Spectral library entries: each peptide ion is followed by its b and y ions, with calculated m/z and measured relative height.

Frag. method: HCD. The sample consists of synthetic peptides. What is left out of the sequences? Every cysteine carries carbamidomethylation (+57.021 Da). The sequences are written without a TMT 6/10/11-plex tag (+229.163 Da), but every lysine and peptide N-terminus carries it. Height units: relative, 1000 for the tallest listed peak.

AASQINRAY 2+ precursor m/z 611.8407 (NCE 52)
182.081   220 y1
253.118   60 y2
301.207   800 b1
372.244   910 b2
409.219   90 y3
459.276   1000 b3
523.262   80 y4
587.335   840 b4
636.346   40 y5
700.419   80 b5
764.405   20 y6
814.462   60 b6
851.437   20 y7
922.474   20 y8

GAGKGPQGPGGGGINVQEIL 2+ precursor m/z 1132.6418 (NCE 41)
132.102   40 y1
245.186   50 y2
287.192   170 b1
358.229   180 b2
633.372   230 b10^2
661.883   250 b11^2
690.393   370 b12^2
718.904   1000 b13^2
772.508   400 b4
775.446   340 b14^2
829.530   340 b5
832.468   970 b15^2
882.002   140 b16^2
926.582   40 b6
946.031   70 b17^2
1010.552   20 b18^2
1054.641   280 b7
1111.662   200 b8
1265.737   40 b10
1322.758   40 b11
1379.780   30 b12
1436.801   50 b13
1549.885   10 b14
1663.928   20 b15

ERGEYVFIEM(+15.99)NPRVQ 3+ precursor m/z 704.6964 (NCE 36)
147.076   106 y1
246.145   64 y2
258.161   85 b2^2
286.671   21 b3^2
351.193   426 b4^2
359.213   21 b1
402.246   43 y3
432.724   383 b5^2
482.258   724 b6^2
499.299   447 y4
555.793   1000 b7^2
612.335   404 b8^2
613.342   255 y5
676.856   532 b9^2
701.378   64 b4
750.374   43 b10^2
760.377   85 y6
807.395   85 b11^2
864.441   85 b5
889.420   106 y7
963.510   149 b6
1002.504   43 y8
1110.578   149 b7
1149.572   43 y9
1223.662   21 b8
1352.705   21 b9

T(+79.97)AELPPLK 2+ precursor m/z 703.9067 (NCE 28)
342.236   30 y4^2
376.276   120 y1
411.184   190 b1
482.221   50 b2
489.360   20 y2
586.413   70 y3
611.264   210 b3
683.465   1000 y4
724.348   540 b4
796.549   170 y5
821.401   10 b5
925.592   50 y6
996.629   150 y7
1031.538   20 b7

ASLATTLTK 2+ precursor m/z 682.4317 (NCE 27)
301.207   1000 b1
376.276   830 y1
388.239   620 b2
477.323   980 y2
501.323   880 b3
572.361   990 b4
590.407   460 y3
691.455   730 y4
774.456   350 b6
792.503   870 y5
863.540   650 y6
887.540   390 b7
976.624   270 y7
988.588   310 b8
1063.656   530 y8

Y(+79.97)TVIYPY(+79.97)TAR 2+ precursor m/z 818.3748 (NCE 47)
175.119   1000 y1
246.156   240 y2
347.204   130 y3
473.200   560 b1
574.248   650 b2
673.316   680 b3
687.286   260 y5
786.400   360 b4
850.349   110 y6
949.463   100 b5
963.434   40 y7

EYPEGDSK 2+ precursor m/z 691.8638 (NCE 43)
359.213   1000 b1
376.276   120 y1
431.229   50 y6^2
463.308   620 y2
522.276   380 b2
578.335   70 y3
619.329   40 b3
635.356   210 y4
748.371   90 b4
764.399   80 y5
861.452   420 y6
920.420   150 b6
1024.515   90 y7

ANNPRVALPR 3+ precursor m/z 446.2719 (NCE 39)
175.119   610 y1
272.172   410 y2
301.207   230 b1
385.256   230 y3
391.727   470 b5^2
404.761   410 y7^2
415.250   660 b2
441.261   200 b6^2
456.293   940 y4
461.783   70 y8^2
476.780   840 b7^2
518.804   190 y9^2
529.293   900 b3
533.322   820 b8^2
555.361   1000 y5
581.848   180 b9^2
626.346   60 b4
881.515   40 b6
952.553   30 b7

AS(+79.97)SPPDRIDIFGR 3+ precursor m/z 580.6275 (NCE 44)
175.119   710 y1
232.140   170 y2
301.207   320 b1
379.209   190 y3
438.756   510 y7^2
468.206   50 b2
492.293   1000 y4
496.270   20 y8^2
510.739   10 b7^2
544.796   60 y9^2
555.238   40 b3
593.322   210 y10^2
607.320   330 y5
624.795   60 b9^2
636.838   60 y11^2
720.404   250 y6

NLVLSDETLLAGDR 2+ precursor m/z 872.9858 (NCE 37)
175.119   790 y1
290.146   40 y2
344.213   1000 b1
347.167   110 y3
418.204   160 y4
457.297   990 b2
531.289   100 y5
556.366   830 b3
644.373   80 y6
669.450   360 b4
701.383   20 y13^2
745.420   210 y7
756.482   110 b5
871.509   310 b6
874.463   480 y8
989.490   90 y9
1000.551   130 b7
1076.522   240 y10
1101.599   170 b8
1189.606   330 y11
1214.683   80 b9
1288.674   190 y12
1327.767   40 b10
1398.804   10 b11
1401.758   90 y13
1570.853   30 b13